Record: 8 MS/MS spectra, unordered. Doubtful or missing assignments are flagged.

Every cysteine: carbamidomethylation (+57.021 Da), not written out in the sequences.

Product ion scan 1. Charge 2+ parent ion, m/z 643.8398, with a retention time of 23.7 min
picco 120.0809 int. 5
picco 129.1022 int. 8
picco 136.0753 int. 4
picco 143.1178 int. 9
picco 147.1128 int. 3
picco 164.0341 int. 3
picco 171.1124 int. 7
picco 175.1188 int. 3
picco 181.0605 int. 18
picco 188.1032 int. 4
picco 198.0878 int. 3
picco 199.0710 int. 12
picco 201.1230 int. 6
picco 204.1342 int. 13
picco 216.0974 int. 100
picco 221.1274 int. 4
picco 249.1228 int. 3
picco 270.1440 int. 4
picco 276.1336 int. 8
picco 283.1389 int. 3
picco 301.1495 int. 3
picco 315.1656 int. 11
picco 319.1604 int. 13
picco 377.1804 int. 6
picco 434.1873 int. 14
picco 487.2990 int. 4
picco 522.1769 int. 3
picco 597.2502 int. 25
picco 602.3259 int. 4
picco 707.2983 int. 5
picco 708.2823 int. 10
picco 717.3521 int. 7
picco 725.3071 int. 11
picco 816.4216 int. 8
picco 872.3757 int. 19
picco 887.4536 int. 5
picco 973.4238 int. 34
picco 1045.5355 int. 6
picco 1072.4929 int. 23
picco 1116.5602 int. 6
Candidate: AVAGTAVDN(deam)AQLR
Estimated confidence: 0.90
Calculated mass: 1285.6626 Da
Order not shown by the fragments: A1-V2, G4-T5, A10-L12
Ions assigned: 143.1178 is a2, 171.1124 is b2, 175.1188 is y1, 487.2990 is y4, 602.3259 is y5, 717.3521 is y6, 816.4216 is y7, 887.4536 is y8, 1045.5355 is y10, 1116.5602 is y11

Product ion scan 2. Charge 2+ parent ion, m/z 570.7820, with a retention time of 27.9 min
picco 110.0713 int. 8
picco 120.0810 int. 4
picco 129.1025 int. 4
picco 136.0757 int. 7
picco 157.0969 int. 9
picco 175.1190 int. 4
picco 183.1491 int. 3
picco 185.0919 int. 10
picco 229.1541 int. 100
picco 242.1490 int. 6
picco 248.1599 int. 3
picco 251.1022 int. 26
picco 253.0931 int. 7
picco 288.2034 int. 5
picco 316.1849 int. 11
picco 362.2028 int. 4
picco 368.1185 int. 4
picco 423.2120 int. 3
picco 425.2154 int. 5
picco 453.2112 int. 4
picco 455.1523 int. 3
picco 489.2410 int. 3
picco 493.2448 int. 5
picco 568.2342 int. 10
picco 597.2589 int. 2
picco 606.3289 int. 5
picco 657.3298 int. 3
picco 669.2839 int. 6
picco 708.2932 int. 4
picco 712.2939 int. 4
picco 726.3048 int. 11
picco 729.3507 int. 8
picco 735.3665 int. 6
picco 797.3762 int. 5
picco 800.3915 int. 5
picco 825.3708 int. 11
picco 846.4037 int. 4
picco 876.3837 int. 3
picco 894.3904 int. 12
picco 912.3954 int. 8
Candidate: LSDHDTGVSPL
Estimated confidence: 0.99
Calculated mass: 1139.5459 Da
Specificity: one end was not made by the enzyme
Order not shown by the fragments: L1-H4, P10-L11
Ions assigned: 110.0713 is Imm-H, 129.1025 is GV-CO internal, 157.0969 is GV internal, 185.0919 is SP internal, 229.1541 is y2, 253.0931 is DH internal, 316.1849 is y3, 368.1185 is DHD internal, 425.2154 is a4, 453.2112 is b4, 455.1523 is SDHD internal, 568.2342 is b5, 669.2839 is b6, 708.2932 is b7-H2O, 726.3048 is b7, 797.3762 is a8, 825.3708 is b8, 894.3904 is b9-H2O, 912.3954 is b9

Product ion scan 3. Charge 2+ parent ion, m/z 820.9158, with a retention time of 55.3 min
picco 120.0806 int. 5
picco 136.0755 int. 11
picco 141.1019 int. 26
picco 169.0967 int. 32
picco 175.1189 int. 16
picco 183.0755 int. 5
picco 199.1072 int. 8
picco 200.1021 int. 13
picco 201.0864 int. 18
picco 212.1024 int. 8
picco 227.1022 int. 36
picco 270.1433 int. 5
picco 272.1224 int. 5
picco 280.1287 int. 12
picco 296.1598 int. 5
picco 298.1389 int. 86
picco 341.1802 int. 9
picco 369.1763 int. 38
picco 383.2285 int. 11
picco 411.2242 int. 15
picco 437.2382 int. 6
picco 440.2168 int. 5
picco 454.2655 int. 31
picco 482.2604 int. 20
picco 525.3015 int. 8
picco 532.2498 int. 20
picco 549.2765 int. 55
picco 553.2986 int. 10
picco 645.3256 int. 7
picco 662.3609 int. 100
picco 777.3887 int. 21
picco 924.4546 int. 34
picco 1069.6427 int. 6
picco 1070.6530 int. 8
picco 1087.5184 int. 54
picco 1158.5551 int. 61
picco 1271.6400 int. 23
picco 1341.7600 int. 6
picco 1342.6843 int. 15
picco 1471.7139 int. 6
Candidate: APEALAYFDIPNYR with an M+1 precursor
Estimated confidence: 0.99
Calculated mass: 1638.8042 Da
Order not shown by the fragments: A1-P2, P11-Y13
Ions assigned: 120.0806 is Imm-F, 136.0755 is Imm-Y, 141.1019 is a2, 169.0967 is b2, 175.1189 is y1, 183.0755 is EA-H2O internal, 199.1072 is PE-CO internal, 201.0864 is EA internal, 212.1024 is PN internal, 227.1022 is PE internal, 270.1433 is a3, 280.1287 is b3-H2O, 298.1389 is b3, 341.1802 is a4, 369.1763 is b4, 411.2242 is PEAL internal, 440.2168 is DIPN internal, 454.2655 is a5, 482.2604 is b5, 525.3015 is a6, 532.2498 is y4-NH3, 549.2765 is y4, 553.2986 is b6, 645.3256 is PEALAY internal, 662.3609 is y5, 777.3887 is y6, 924.4546 is y7, 1087.5184 is y8, 1158.5551 is y9, 1271.6400 is y10, 1342.6843 is y11, 1471.7139 is y12

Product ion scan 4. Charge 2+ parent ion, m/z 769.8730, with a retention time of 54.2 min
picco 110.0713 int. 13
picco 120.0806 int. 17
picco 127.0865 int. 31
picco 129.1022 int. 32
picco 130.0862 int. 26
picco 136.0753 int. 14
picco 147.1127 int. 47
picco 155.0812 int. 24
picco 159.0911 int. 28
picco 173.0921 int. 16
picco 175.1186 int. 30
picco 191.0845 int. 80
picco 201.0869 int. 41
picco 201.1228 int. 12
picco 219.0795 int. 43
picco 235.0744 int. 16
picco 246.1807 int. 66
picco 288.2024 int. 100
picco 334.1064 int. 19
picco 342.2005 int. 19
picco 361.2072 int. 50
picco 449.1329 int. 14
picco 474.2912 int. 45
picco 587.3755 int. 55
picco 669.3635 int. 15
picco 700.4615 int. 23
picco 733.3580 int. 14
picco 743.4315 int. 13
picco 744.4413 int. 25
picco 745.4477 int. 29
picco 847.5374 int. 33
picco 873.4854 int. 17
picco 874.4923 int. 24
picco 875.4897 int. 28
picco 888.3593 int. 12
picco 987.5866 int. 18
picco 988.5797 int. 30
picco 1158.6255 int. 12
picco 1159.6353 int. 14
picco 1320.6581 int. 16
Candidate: M(ox)ADDNEFILLDVK
Estimated confidence: 0.99
Calculated mass: 1537.7334 Da
Specificity: one end was not made by the enzyme
Order not shown by the fragments: M1-A2, N5-F7
Ions assigned: 120.0806 is Imm-F, 129.1022 is y1-H2O, 130.0862 is y1-NH3, 147.1127 is y1, 155.0812 is b2-CH4SO, 191.0845 is a2, 219.0795 is b2, 246.1807 is y2, 334.1064 is b3, 342.2005 is LLD internal, 361.2072 is y3, 449.1329 is b4, 474.2912 is y4, 587.3755 is y5, 700.4615 is y6, 1320.6581 is y11

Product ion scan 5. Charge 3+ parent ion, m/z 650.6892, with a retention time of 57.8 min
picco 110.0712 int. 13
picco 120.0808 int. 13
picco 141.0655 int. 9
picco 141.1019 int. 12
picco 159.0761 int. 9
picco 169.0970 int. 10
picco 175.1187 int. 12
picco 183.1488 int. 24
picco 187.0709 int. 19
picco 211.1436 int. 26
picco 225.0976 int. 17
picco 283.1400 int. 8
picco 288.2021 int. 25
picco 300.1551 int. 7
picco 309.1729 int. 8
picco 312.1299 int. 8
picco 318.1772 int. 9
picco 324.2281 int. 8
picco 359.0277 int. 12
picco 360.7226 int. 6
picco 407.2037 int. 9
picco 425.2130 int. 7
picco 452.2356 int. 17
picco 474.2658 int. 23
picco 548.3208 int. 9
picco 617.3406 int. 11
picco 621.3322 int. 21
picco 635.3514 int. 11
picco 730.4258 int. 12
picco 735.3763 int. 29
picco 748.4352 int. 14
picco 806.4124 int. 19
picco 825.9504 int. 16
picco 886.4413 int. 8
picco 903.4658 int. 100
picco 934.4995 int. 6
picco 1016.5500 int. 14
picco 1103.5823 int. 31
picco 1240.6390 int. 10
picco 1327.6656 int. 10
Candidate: ADLPLLSHNLP(ox)ADFAALR
Estimated confidence: 0.35
Ions assigned: 110.0712 is Imm-H, 120.0808 is Imm-F, 159.0761 is a2, 175.1187 is y1, 187.0709 is b2, 288.2021 is y2, 300.1551 is b3, 324.2281 is LPL internal, 548.3208 is PLLSH internal, 621.3322 is b12-NH3^2, 825.9504 is y15^2, 1103.5823 is y10, 1240.6390 is y11, 1327.6656 is y12

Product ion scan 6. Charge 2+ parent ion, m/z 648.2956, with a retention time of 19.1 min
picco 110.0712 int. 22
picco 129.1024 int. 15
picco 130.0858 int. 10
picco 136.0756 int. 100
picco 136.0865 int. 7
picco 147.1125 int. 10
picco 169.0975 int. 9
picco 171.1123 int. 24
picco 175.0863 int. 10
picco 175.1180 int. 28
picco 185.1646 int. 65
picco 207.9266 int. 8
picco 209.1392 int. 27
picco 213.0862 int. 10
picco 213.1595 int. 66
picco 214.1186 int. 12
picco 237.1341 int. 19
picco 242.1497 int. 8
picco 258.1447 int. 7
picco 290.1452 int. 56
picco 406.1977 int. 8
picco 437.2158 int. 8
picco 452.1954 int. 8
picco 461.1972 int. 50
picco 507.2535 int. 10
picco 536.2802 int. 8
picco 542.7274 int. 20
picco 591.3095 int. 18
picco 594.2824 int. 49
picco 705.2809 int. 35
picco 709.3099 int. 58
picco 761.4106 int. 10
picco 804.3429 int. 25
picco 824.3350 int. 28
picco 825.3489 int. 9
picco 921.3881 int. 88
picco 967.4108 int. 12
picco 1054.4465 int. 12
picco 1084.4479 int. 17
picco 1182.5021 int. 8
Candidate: LGASYVGENN(deam)DR
Estimated confidence: 0.95
Calculated mass: 1294.5790 Da
Order not shown by the fragments: G7-N10
Ions assigned: 136.0756 is Imm-Y, 171.1123 is b2, 175.1180 is y1, 242.1497 is b3, 290.1452 is y2, 591.3095 is b6, 705.2809 is y6, 804.3429 is y7, 967.4108 is y8, 1054.4465 is y9, 1182.5021 is y11

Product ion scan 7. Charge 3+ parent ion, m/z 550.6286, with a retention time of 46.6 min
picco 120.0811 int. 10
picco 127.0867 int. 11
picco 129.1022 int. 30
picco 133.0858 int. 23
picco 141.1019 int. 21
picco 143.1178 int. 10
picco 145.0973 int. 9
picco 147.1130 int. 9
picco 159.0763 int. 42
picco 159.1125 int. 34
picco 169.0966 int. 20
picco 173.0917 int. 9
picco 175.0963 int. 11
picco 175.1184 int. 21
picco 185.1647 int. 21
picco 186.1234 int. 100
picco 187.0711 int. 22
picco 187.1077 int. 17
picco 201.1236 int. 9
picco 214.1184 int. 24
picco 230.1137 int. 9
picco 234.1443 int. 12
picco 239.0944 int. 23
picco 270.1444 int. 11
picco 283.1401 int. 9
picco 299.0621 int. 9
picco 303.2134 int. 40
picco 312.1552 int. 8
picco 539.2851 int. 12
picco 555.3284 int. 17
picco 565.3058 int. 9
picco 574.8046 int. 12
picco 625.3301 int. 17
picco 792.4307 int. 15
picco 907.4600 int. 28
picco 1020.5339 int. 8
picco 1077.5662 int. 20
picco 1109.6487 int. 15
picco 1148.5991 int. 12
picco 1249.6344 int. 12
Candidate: NVSVTAGIDNLFDKR with an M+1 precursor
Estimated confidence: 0.99
Calculated mass: 1647.8580 Da
Order not shown by the fragments: N1-V2, S3-V4, N10-L11, F12-D13
Ions assigned: 120.0811 is Imm-F, 145.0973 is TA-CO internal, 159.1125 is VS-CO internal, 169.0966 is VS-H2O internal, 173.0917 is TA internal, 175.1184 is y1, 186.1234 is a2, 187.1077 is VS internal, 201.1236 is VT internal, 214.1184 is b2, 230.1137 is TAG internal, 283.1401 is b3-H2O, 303.2134 is y2, 539.2851 is y9^2, 565.3058 is y4, 574.8046 is y10^2, 625.3301 is y11^2, 792.4307 is y6, 907.4600 is y7, 1020.5339 is y8, 1077.5662 is y9, 1148.5991 is y10, 1249.6344 is y11

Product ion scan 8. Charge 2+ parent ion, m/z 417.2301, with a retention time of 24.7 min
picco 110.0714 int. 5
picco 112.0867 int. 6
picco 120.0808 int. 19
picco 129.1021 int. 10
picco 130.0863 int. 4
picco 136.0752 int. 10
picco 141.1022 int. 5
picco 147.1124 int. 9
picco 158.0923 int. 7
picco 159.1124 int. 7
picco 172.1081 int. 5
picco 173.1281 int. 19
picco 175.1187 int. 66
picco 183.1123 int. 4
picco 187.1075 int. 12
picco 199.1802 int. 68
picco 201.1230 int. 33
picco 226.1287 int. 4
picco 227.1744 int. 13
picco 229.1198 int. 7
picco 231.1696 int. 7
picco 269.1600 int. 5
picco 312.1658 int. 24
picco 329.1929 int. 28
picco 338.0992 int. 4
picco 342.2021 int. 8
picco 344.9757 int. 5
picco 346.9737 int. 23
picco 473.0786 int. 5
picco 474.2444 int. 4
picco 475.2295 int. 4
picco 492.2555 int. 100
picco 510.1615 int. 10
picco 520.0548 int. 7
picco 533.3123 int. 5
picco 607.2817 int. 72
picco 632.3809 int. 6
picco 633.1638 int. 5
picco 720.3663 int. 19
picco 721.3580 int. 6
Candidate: LLDYPGR
Estimated confidence: 0.98
Calculated mass: 832.4443 Da
Order not shown by the fragments: P5-G6
Ions assigned: 112.0867 is Imm-R-NH3, 136.0752 is Imm-Y, 158.0923 is y1-NH3, 175.1187 is y1, 199.1802 is a2, 201.1230 is LD-CO internal, 227.1744 is b2, 229.1198 is LD internal, 312.1658 is y3-NH3, 329.1929 is y3, 342.2021 is b3, 474.2444 is y4-H2O, 475.2295 is y4-NH3, 492.2555 is y4, 607.2817 is y5, 720.3663 is y6

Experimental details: The peptides come from proteins digested with trypsin. Fragment spectra were generated by HCD and measured on Q Exactive.